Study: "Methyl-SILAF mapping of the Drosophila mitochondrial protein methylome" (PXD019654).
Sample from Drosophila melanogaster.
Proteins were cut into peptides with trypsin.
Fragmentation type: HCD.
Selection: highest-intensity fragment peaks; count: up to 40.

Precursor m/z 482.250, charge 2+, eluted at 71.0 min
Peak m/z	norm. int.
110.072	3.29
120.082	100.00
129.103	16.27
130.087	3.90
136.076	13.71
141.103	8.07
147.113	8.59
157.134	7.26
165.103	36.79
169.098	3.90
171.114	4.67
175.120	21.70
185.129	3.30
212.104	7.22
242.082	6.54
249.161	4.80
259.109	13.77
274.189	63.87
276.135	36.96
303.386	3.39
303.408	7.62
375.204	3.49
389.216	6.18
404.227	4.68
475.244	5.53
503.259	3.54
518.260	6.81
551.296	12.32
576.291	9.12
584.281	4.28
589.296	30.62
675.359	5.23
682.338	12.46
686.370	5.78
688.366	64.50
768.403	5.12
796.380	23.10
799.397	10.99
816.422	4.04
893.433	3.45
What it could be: {"FQVAEDVR": "very high, 99%"}
Calculated monoisotopic mass: 962.4821 Da; Explained intensity: 62%; Bonds covered: 7 of 7; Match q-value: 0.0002; Neutral mass: 962.485 Da; Stretches of unproven order: none
Fragment annotation: 175.12 (y1), 274.19 (y2), 389.22 (y3), 518.26 (y4), 589.30 (y5), 688.37 (y6), 816.42 (y7), 276.14 (b2), 375.20 (b3), 799.40 (y7-17), 259.11 (b2-17), 171.11 (internal VA), 120.08 (F immonium)